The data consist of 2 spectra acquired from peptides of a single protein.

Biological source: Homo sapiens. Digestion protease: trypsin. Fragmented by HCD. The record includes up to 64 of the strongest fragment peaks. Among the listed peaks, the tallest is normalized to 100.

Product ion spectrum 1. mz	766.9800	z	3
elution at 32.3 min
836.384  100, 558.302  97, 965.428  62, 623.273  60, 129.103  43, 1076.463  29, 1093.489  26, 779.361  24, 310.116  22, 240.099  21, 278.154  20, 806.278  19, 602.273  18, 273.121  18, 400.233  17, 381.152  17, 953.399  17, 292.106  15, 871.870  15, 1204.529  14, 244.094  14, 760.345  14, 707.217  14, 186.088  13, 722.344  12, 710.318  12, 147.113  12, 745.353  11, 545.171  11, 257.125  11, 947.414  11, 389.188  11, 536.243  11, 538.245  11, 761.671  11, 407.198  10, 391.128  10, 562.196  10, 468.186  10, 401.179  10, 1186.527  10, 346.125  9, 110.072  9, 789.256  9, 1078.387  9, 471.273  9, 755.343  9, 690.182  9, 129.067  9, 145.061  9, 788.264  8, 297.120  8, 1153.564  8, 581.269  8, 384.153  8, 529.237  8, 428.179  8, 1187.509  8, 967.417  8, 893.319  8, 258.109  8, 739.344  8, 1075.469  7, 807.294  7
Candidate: AGDMGN(+0.98)C(+57.02)VSGQQQEGGVSEEMK
Est. probability: 90%
Assigned peaks:
836.38	y8
965.43	y9
623.27	y5
129.10	y1-H2O
1076.46	y10-NH3
1093.49	y10
779.36	y7
240.10	internal-QE-H2O
278.15	y2
806.28	b8
602.27	y11-H2O++
273.12	internal-SGQ
1204.53	y11-NH3
244.09	b3
707.22	b7
186.09	internal-GQ
722.34	y6
147.11	y1
257.13	internal-QQ
947.41	y9-H2O
389.19	y3-H2O
536.24	y4
538.25	y10-H2O++
407.20	y3
401.18	internal-SGQQ
346.13	internal-SEE
789.26	b8-NH3
1078.39	b11
690.18	b7-NH3
129.07	b2
145.06	internal-SG
893.32	b9
258.11	internal-QE
1075.47	y10-H2O

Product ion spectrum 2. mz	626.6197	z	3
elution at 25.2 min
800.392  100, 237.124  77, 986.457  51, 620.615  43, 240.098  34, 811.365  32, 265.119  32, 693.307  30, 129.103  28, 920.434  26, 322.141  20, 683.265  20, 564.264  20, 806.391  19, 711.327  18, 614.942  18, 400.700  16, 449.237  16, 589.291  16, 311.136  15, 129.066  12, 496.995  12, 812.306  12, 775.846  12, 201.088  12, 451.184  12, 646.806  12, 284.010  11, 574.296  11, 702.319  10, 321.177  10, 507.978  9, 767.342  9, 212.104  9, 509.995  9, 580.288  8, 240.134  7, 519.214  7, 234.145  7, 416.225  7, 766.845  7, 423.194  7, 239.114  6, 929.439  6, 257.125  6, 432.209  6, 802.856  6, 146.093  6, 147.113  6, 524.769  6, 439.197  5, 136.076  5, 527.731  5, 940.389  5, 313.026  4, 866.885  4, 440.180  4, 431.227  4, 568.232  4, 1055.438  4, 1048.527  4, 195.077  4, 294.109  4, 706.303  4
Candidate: QQAEEN(+0.98)EKNLEDQSSK
Est. probability: 99%
Assigned peaks:
620.62	parent-H2O+++
240.10	b2-NH3
811.37	y14++
693.31	y6
129.10	y1-H2O
920.43	y8
683.27	b6-H2O
564.26	y5
806.39	y7
711.33	y12++
449.24	y4
589.29	y10++
311.14	b3-NH3
812.31	b7-H2O
775.85	y13++
201.09	internal-AE
646.81	y11++
702.32	y12-H2O++
321.18	y3
767.34	y13-H2O++ isotope
580.29	y10-H2O++
234.15	y2
766.85	y13-H2O++
239.11	b2-H2O
257.13	b2
432.21	y4-NH3
802.86	y14-NH3++
147.11	y1
524.77	y9++
439.20	b4-H2O
527.73	b9-H2O++
866.89	y15-NH3++
440.18	b4-NH3
431.23	y4-H2O
568.23	b5-H2O
1055.44	b9-NH3
1048.53	y9
706.30	b12-H2O++

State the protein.
Raftlin (RFTN1, Q14699).

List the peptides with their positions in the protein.
QQAEENEKNLEDQSSK (472-487), AGDMGNCVSGQQQEGGVSEEMK (488-509).

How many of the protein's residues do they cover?
7% of the sequence (38 out of 578 residues).